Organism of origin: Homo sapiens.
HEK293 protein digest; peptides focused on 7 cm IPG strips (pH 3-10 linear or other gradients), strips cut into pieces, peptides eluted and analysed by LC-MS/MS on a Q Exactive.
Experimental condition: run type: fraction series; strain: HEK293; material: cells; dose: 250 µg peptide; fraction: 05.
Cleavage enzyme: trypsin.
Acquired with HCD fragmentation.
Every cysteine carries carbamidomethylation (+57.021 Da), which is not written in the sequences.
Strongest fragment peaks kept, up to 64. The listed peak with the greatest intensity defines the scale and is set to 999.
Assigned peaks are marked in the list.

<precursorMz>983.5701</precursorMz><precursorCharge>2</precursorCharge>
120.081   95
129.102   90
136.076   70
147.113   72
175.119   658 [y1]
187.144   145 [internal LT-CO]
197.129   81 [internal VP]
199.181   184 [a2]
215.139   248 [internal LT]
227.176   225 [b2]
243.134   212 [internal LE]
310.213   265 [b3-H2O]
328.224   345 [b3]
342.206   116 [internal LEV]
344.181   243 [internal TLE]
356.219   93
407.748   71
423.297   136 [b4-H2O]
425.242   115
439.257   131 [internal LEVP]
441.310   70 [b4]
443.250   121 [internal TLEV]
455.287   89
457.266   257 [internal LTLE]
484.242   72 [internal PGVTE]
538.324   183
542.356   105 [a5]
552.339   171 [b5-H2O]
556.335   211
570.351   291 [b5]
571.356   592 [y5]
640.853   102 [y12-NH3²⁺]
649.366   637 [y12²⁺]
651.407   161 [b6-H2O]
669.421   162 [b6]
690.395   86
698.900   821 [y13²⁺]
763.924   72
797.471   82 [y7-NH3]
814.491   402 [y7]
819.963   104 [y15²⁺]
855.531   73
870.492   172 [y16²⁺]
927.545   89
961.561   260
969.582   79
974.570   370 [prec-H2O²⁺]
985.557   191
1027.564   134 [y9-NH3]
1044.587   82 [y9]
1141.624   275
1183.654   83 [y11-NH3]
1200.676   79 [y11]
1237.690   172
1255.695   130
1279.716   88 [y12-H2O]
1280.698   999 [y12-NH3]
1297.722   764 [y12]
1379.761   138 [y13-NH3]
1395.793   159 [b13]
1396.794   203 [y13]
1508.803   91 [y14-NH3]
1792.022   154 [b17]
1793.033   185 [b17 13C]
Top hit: LLTLEVPGVTESRPSVLR
Assignment confidence: 99%
Alternatives: none found
Theoretical neutral mass: 1965.1259 Da
Mass error: -0.1 ppm
Bonds covered: 10 of 17
From protein: Helicase MOV-10 (MOV10, Q9HCE1)
Protein positions: 376-393
Taxon: Homo sapiens